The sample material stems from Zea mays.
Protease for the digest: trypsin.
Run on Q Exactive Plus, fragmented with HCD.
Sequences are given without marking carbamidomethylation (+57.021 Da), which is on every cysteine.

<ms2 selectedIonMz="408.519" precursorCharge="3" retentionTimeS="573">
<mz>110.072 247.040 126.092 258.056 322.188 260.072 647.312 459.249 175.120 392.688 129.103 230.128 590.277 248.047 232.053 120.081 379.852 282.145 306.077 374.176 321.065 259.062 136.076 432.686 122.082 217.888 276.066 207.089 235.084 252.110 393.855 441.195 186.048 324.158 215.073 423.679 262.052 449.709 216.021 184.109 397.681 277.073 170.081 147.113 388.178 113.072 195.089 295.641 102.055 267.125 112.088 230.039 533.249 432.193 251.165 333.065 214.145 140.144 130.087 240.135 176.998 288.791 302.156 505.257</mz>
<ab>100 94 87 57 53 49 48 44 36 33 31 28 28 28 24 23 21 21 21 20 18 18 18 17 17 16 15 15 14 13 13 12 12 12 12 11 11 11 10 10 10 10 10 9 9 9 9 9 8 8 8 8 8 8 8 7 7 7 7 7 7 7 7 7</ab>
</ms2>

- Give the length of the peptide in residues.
  The peptide is 9 residues long.

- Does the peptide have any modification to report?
  Yes, cyclisation to pyroglutamate on the N-terminus and malonylation on K2.

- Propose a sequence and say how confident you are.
  (-17.03)-QK(+86.00)NHGMHFR (high)

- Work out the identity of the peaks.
  110.07 -> imm. H, 112.09 -> imm. R-NH3, 120.08 -> imm. F, 175.12 -> y1, 230.13 -> y3^2, 322.19 -> y2, 324.16 -> y5^2, 392.69 -> y6^2, 441.20 -> y7-NH3^2, 449.71 -> y7^2, 459.25 -> y3, 647.31 -> y5

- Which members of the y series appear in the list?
  y1, y2, y3, y5, y6 and y7.

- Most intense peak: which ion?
  The signal at m/z 110.072 is annotated imm. H: the immonium ion of histidine.

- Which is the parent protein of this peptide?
  Ribulose bisphosphate carboxylase large chain (rbcL, P00874), residues 304 to 312; number of other genes with the same peptide: 9.

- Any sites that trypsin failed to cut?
  None.